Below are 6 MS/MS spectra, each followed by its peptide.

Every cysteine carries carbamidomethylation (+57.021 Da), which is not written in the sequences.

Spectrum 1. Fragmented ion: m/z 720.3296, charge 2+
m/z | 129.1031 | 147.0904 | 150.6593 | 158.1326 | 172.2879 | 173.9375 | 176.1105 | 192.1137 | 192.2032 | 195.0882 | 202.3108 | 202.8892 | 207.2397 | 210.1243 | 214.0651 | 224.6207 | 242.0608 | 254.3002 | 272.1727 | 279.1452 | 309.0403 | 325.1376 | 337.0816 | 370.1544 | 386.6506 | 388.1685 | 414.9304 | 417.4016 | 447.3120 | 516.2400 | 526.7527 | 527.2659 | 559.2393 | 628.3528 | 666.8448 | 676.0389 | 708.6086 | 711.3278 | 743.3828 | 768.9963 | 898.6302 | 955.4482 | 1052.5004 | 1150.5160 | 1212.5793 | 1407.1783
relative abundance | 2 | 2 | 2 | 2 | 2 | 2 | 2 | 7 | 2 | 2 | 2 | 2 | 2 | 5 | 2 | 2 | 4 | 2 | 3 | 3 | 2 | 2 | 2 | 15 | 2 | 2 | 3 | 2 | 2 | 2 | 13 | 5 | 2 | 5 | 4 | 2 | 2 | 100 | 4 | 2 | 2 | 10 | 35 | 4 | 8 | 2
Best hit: (ac)-KGCPPDDIENPR - very likely, 90%
Mods: acetylation on the N-terminus
Matched intensity: 67%
Protein: Integrin beta-1 (ITGB1, P05556)
Peak assignments: 711.3278: precursor-H2O(2+); 1052.5004: y9; 370.1544: b3-H2O; 526.7527: y9(2+); 955.4482: y8; 210.1243: b2-H2O; 628.3528: y5; 743.3828: y6; 272.1727: y2; 388.1685: b3

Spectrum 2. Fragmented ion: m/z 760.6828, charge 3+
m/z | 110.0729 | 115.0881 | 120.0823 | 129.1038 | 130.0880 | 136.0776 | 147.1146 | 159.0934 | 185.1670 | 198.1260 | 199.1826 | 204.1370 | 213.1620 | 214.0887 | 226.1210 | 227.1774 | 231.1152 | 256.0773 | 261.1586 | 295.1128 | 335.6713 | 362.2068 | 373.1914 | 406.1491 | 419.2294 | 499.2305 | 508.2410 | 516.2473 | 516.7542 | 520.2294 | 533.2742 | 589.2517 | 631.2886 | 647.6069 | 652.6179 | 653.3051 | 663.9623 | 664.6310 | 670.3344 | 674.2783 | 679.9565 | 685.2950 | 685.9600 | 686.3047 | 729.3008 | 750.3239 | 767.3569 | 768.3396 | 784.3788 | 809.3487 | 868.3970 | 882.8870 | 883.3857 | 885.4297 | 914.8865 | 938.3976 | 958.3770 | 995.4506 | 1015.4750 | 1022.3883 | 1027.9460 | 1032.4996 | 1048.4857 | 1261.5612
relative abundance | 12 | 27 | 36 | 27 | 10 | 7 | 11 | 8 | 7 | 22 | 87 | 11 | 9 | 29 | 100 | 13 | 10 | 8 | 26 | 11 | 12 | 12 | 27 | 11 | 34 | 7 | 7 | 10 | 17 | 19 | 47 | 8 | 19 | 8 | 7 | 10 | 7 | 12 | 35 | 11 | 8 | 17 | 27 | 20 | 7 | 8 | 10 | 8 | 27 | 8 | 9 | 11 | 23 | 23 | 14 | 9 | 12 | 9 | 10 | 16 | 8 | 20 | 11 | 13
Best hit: IIPQFMCQ(deam)GGDFTNHNGTGGK - very likely, 90%; else IIPQ(deam)FMCQGGDFTNHNGTGGK - long shot, 5%
The fragments leave the site open.
Mods: deamidation on Q8
Matched intensity: 65%
Protein: Peptidyl-prolyl cis-trans isomerase E (PPIE, Q9UNP9)
Peak assignments for the first candidate: 226.1210: internal-PQ; 199.1826: a2; 533.2742: y6; 120.0823: imm. F; 670.3344: y7; 419.2294: y5; 373.1914: internal-PQF; 784.3788: y8; 129.1038: y1-H2O; 261.1586: y3; 885.4297: y9; 198.1260: internal-PQ-CO; 1032.4996: y10; 631.2886: y13(2+); 516.7542: y10(2+); 685.2950: y19(3+); 914.8865: y17(2+); 227.1774: b2; 1261.5612: y13; 110.0729: imm. H; 335.6713: y7(2+); 362.2068: y4; 147.1146: y1; 204.1370: y2; 1015.4750: y10-NH3; 130.0880: y1-NH3; 767.3569: y8-NH3; 516.2473: y6-NH3; 653.3051: y7-NH3; 868.3970: y9-NH3; 508.2410: y10-NH3(2+)

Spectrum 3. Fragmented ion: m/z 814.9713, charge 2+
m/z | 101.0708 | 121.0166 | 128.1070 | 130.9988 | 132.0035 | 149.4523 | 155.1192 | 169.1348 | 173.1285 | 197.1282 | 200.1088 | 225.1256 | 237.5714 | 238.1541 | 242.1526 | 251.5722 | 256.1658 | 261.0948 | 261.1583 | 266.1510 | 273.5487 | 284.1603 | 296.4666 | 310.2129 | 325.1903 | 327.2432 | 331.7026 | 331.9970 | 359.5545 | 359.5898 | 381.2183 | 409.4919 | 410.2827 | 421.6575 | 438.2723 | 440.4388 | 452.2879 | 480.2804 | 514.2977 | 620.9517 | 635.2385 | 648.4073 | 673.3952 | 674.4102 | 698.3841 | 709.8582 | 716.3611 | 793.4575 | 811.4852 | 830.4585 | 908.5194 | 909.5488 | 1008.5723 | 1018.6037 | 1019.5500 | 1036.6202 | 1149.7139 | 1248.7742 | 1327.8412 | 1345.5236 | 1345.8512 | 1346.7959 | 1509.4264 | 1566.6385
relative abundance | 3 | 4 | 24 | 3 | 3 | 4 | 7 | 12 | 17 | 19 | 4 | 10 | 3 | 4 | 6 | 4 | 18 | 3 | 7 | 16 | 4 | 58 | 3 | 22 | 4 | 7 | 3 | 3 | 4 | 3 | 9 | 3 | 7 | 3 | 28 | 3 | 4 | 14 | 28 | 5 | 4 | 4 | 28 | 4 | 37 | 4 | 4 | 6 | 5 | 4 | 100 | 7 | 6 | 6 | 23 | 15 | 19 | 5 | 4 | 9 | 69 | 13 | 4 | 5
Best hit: (ac)-LQPVLQPLPSPGVGGK - very likely, 90%
Mods: acetylation on the N-terminus
Matched intensity: 58%
Protein: Collagen alpha-3(VI) chain (COL6A3, P12111)
Peak assignments: 908.5194: y10; 284.1603: b2; 698.3841: y8; 514.2977: y6; 438.2723: internal-QPVL; 673.3952: y14(2+); 128.1070: a1; 1019.5500: y11-NH3; 310.2129: internal-PVL; 197.1282: internal-PV; 256.1658: a2; 266.1510: b2-H2O; 480.2804: b4; 169.1348: internal-PV-CO; 261.1583: y3; 793.4575: y9-H2O; 648.4073: internal-PVLQPL; 452.2879: a4; 101.0708: imm. Q

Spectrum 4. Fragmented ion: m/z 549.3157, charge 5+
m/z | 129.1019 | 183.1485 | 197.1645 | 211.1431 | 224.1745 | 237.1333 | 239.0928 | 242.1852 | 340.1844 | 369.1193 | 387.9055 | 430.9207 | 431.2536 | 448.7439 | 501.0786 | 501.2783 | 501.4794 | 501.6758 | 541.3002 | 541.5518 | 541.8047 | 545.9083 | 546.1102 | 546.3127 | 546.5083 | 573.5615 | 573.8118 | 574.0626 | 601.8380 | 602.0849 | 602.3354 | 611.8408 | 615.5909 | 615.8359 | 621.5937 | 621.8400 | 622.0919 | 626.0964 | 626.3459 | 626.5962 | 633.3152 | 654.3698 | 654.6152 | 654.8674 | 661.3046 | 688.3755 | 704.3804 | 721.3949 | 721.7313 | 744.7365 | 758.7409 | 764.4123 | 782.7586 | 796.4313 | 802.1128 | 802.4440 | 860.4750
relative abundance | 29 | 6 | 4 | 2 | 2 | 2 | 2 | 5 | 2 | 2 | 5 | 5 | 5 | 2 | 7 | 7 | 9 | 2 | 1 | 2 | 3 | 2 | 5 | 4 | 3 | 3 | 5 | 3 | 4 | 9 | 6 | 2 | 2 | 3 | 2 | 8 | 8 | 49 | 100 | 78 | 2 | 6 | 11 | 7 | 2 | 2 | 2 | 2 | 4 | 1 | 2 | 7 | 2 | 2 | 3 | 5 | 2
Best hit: KLPLEVTTRPSTEEPVRRPQRPR - very likely, 90%
Mods: none
Matched intensity: 18%
Protein: ATPase MORC2 (MORC2, Q9Y6X9)
Peak assignments: 501.4794: y21(5+)+2i; 501.2783: y21(5+)+i; 764.4123: y19(3+); 501.0786: y21(5+); 802.4440: y20(3+)+i; 546.1102: precursor-NH3(5+)+i; 387.9055: y9(3+); 431.2536: y10(3+)+i; 430.9207: y10(3+); 242.1852: b2; 721.7313: y18(3+)+i; 546.3127: precursor-NH3(5+)+2i; 546.5083: precursor-NH3(5+)+3i; 802.1128: y20(3+); 545.9083: precursor-NH3(5+); 721.3949: y18(3+); 224.1745: b2-H2O; 501.6758: y21(5+)+3i; 688.3755: y17(3+)

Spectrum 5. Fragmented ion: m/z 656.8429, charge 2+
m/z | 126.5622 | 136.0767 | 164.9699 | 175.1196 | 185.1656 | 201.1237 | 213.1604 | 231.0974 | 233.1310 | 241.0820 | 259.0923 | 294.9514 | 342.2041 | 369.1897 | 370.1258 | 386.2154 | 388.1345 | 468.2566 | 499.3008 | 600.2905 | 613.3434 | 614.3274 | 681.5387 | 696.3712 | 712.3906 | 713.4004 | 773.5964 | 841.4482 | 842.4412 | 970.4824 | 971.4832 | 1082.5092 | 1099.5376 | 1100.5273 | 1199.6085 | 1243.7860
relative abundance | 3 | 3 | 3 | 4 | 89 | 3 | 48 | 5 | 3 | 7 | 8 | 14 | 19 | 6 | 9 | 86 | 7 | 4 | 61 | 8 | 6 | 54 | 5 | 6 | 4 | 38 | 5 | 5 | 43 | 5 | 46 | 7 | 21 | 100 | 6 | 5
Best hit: LVEEEVN(deam)IPNR - near certain, 99%
Mods: deamidation on N7
Matched intensity: 87%
Protein: Methionine adenosyltransferase 2 subunit beta (MAT2B, Q9NZL9)
Peak assignments: 1100.5273: y9; 185.1656: a2; 386.2154: y3; 499.3008: y4; 614.3274: y5; 213.1604: b2; 971.4832: y8; 842.4412: y7; 713.4004: y6; 342.2041: b3; 370.1258: internal-EEE-H2O; 600.2905: b5; 259.0923: internal-EE; 241.0820: internal-EE-H2O; 1082.5092: y9-H2O; 388.1345: internal-EEE; 696.3712: y6-NH3; 369.1897: y3-NH3; 231.0974: internal-EE-CO; 175.1196: y1

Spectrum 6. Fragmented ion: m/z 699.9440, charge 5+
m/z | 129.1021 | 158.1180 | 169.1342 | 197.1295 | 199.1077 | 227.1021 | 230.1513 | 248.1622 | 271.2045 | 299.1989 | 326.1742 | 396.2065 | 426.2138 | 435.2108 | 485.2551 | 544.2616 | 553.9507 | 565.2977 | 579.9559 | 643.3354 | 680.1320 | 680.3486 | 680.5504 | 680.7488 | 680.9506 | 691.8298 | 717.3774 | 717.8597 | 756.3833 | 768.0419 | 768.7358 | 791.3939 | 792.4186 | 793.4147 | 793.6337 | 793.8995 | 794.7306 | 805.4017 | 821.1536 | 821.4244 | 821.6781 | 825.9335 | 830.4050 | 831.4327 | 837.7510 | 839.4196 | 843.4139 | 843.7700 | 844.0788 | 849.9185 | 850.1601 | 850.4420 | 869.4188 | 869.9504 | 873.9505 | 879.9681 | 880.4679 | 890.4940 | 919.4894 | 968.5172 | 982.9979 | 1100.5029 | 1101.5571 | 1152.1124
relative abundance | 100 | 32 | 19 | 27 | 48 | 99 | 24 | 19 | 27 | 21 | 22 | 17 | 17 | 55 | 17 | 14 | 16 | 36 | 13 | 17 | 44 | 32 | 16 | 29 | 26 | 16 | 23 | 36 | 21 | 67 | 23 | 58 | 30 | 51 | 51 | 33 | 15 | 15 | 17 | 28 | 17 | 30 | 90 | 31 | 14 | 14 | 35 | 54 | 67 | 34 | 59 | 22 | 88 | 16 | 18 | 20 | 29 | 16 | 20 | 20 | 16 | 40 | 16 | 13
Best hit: VPEPGCTKVPEPGCTKVPEPGCTKVPEPGYTK - very likely, 90%
Mods: only the fixed ones
Matched intensity: 38%
Protein: Small proline-rich protein 3 (SPRR3, Q9UBC9)
Peak assignments: 129.1021: y1-H2O; 830.4050: y15(2+); 869.4188: b8; 768.0419: y21(3+); 791.3939: y7; 435.2108: b8(2+); 680.1320: y31(5+); 1100.5029: b21-NH3(2+); 565.2977: y5; 843.4139: y23(3+); 197.1295: b2; 230.1513: y2-H2O; 326.1742: b3; 169.1342: a2; 248.1622: y2; 426.2138: b8-H2O(2+); 396.2065: y7(2+); 553.9507: y15(3+); 579.9559: b16(3+)

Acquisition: Species of origin: Homo sapiens. The protease used was trypsin. Fragmentation type: HCD.